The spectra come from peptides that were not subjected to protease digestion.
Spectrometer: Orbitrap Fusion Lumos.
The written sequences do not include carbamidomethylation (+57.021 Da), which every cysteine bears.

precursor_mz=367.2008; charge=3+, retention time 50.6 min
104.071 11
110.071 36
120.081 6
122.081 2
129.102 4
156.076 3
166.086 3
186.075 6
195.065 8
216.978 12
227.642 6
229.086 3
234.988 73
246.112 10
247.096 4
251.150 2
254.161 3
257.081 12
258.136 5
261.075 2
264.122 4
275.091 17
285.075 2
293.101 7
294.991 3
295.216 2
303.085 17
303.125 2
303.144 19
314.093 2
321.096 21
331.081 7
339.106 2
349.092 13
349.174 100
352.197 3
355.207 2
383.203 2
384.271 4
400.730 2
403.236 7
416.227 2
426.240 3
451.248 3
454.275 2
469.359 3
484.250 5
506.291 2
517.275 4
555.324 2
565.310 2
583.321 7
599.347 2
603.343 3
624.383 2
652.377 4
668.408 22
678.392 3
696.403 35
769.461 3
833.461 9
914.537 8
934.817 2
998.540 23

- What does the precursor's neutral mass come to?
  The value is 1098.581 Da, the product of (m/z − 1.00728) and 3.

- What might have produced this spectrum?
  1. TPREVTLHF [near certain]

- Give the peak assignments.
  imm. H 110.071 | imm. F 120.081 | y(1) 166.086 | y(2) 303.144 | b(3) 355.207 | y(3) 416.227 | y(7)(2+) 451.248 | b(4) 484.250 | y(4) 517.275 | a(5) 555.324 | b(5)-H2O 565.310 | b(5) 583.321 | y(8) 998.540